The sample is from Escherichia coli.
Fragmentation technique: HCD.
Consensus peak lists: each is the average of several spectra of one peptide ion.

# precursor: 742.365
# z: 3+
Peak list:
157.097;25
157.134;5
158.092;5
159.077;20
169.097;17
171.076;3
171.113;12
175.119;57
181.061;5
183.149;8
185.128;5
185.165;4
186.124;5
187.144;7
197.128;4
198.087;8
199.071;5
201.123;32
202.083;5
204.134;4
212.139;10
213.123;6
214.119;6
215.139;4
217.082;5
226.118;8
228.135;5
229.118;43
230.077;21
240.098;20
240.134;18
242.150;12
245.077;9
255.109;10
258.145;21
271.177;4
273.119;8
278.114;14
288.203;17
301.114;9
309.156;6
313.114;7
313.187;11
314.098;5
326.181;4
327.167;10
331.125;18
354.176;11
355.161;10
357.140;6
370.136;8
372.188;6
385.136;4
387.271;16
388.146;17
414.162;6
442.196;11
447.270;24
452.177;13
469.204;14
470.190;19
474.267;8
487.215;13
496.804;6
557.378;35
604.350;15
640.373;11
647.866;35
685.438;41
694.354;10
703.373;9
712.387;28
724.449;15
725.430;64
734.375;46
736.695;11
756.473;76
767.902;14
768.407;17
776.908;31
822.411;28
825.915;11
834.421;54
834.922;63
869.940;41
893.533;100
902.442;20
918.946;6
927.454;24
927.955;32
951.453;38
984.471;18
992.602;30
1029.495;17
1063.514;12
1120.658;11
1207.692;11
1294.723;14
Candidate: VGTNDADEESSQVHAQGLVIR [high]
Chemical formula: C91H149N29O36
Monoisotopic mass: 2224.0720 Da
Share of listed intensity explained: 66%
Backbone bonds with an ion: 19 of 20
Species: Escherichia coli
Ions assigned:
m/z 893.533: y8
m/z 756.473: y7
m/z 834.922: y15++ isotope
m/z 175.119: y1
m/z 834.421: y15++
m/z 869.940: y16++
m/z 685.438: y6
m/z 557.378: y5
m/z 647.866: y12++
m/z 927.955: y17++ isotope
m/z 776.908: y14++
m/z 992.602: y9
m/z 712.387: y13++
m/z 157.097: b2
m/z 927.454: y17++
m/z 447.270: y8++
m/z 230.077: internal ND
m/z 258.145: b3
m/z 159.077: internal GT
m/z 470.190: b5-NH3
m/z 331.125: internal TND
m/z 984.471: y18++
m/z 240.134: b3-H2O
m/z 288.203: y2
m/z 388.146: internal GTND
m/z 768.407: y14-H2O++ isotope
m/z 387.271: y3
m/z 604.350: y11++
m/z 767.902: y14-H2O++
m/z 469.204: b5-H2O
m/z 1294.723: y12
m/z 487.215: b5
m/z 1063.514: y20++
m/z 171.113: internal GL
m/z 736.695: precursor-NH3+++
m/z 354.176: b4-H2O
m/z 825.915: y15-NH3++
m/z 1207.692: y11
m/z 1120.658: y10
m/z 255.109: internal GTN-H2O
m/z 355.161: b4-NH3
m/z 245.077: internal DE
m/z 301.114: internal NDA
m/z 273.119: internal GTN
m/z 313.114: internal TND-H2O
m/z 372.188: b4
m/z 918.946: y17-NH3++
m/z 496.804: y9++
m/z 202.083: internal ND-CO
m/z 217.082: internal ES
m/z 199.071: internal ES-H2O
m/z 158.092: y1-NH3
m/z 228.135: internal QV
m/z 271.177: y2-NH3